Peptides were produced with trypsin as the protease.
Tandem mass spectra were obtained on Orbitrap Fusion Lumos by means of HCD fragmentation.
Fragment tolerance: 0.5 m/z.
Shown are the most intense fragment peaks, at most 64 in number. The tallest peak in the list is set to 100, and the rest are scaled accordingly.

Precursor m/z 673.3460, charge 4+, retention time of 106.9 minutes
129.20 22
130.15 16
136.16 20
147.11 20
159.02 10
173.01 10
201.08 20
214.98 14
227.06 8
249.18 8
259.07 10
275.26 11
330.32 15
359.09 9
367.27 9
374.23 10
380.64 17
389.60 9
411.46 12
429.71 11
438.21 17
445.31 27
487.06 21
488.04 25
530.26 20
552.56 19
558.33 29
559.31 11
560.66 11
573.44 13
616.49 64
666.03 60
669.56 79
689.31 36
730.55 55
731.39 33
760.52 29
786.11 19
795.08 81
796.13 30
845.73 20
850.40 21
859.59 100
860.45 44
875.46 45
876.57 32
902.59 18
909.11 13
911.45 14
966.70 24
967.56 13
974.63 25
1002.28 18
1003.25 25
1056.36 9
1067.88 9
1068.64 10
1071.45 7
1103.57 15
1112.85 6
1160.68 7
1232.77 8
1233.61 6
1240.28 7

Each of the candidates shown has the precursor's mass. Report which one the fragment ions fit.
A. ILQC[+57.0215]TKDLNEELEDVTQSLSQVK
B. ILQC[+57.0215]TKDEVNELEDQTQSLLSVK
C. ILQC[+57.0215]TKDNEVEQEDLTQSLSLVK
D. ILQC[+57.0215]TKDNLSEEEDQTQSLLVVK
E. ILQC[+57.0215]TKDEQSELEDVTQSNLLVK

Candidate C, ILQC[+57.0215]TKDNEVEQEDLTQSLSLVK.

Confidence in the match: 0.99
Assigned peaks:
  859.59 b7 or y15++
  795.08 y14++
  616.49 b5
  666.03 b11++
  875.46 y8
  876.57 y8 13C
  129.20 y1-H2O
  147.11 y1
  1103.57 y10
  1232.77 y11 or y21++
  227.06 b2